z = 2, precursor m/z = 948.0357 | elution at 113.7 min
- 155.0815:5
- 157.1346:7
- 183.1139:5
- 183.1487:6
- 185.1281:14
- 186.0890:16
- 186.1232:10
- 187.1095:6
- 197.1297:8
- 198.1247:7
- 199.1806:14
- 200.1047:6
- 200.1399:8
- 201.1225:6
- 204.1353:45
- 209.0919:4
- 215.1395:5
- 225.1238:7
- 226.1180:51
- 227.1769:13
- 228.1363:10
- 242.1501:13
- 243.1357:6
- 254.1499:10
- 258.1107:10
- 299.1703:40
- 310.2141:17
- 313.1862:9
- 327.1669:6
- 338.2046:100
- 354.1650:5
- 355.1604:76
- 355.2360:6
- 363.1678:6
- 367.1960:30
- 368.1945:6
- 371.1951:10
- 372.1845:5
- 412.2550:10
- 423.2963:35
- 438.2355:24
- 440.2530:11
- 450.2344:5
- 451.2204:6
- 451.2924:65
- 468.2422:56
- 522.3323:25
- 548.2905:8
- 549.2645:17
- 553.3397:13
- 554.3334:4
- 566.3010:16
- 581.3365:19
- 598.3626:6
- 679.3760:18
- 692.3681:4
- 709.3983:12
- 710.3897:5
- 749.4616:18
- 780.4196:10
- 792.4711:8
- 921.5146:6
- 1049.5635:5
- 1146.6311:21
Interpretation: (pyro)-QLLLANLPQELLQAYGK
Certainty: very strong
Mods: cyclisation to pyroglutamate on the N-terminus
Molecular formula: C88H143N21O25
Intensity explained: 79%
Bonds covered: 13 of 16
From protein: 11-beta-hydroxysteroid dehydrogenase type 2 (HSD11B2, P80365)
Assignments: 157.13 int LA-CO, 185.13 int LA, 186.09 int AN, 186.12 y2-H2O, 187.11 y2-NH3, 197.13 a2, 198.12 int PQ-CO, 199.18 int LL-CO, 200.10 int QA, 200.14 int NL-CO, 204.14 y2, 215.14 int EL-CO, 225.12 b2, 226.12 int PQ, 227.18 int LL, 228.14 int NL, 242.15 int LQ, 243.14 int EL, 258.11 int QE, 299.17 int LAN, 310.21 a3, 313.19 int LQA, 338.20 b3, 355.16 int PQE, 355.24 int LLQ, 363.17 int QAY, 367.20 y3, 371.20 int QEL, 412.26 int LLAN, 423.30 a4, 438.24 y4, 451.29 b4, 522.33 b5, 549.26 y5-NH3, 566.30 y5, 679.38 y6, 749.46 b7, 792.47 y7, 921.51 y8, 1049.56 y9, 1146.63 y10

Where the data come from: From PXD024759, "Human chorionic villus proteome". The sample was obtained from Homo sapiens. Recorded for this sample: material: chorionic villus. Digestion protease: trypsin. These spectra were measured on Q Exactive.